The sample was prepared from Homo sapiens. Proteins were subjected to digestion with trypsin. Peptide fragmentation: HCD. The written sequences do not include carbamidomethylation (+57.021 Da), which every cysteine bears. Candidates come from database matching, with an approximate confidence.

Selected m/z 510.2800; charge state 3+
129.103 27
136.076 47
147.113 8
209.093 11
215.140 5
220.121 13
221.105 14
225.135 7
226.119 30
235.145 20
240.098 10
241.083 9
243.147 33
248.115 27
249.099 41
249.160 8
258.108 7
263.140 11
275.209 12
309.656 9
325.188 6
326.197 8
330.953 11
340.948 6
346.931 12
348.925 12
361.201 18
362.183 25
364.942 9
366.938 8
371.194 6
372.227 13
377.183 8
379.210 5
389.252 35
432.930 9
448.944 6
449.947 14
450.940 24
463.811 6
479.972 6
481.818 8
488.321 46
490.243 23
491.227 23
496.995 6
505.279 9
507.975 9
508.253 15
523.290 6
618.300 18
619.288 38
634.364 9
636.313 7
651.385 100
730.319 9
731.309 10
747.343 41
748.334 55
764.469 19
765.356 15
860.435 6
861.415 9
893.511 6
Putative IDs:
- QHLEQEIYVNKK	0.90
Bond coverage: 9 of 11; Source protein: Kinesin-like protein KIF14 (KIF14, Q15058); Order not fixed by the main ion series: Q1-L3
Matched peaks: 129.103 -> y1-H2O, 136.076 -> immonium Y, 147.113 -> y1, 235.145 -> int YV-CO, 240.098 -> int EQ-H2O, 243.147 -> int NK, 248.115 -> b2-H2O, 249.099 -> b2-NH3, 258.108 -> int EQ, 263.140 -> int YV, 275.209 -> y2, 309.656 -> b5-H2O 2+, 326.197 -> y5 2+, 361.201 -> b3-H2O, 362.183 -> b3-NH3, 371.194 -> int LEQ, 372.227 -> y3-NH3, 377.183 -> int YVN, 379.210 -> b3, 389.252 -> y3, 488.321 -> y4, 490.243 -> b4-H2O, 491.227 -> b4-NH3, 505.279 -> int YVNK, 508.253 -> b4, 618.300 -> b5-H2O, 619.288 -> b5-NH3, 634.364 -> y5-NH3, 636.313 -> b5, 651.385 -> y5, 747.343 -> b6-H2O, 748.334 -> b6-NH3, 764.469 -> y6, 765.356 -> b6, 860.435 -> b7-H2O, 861.415 -> b7-NH3, 893.511 -> y7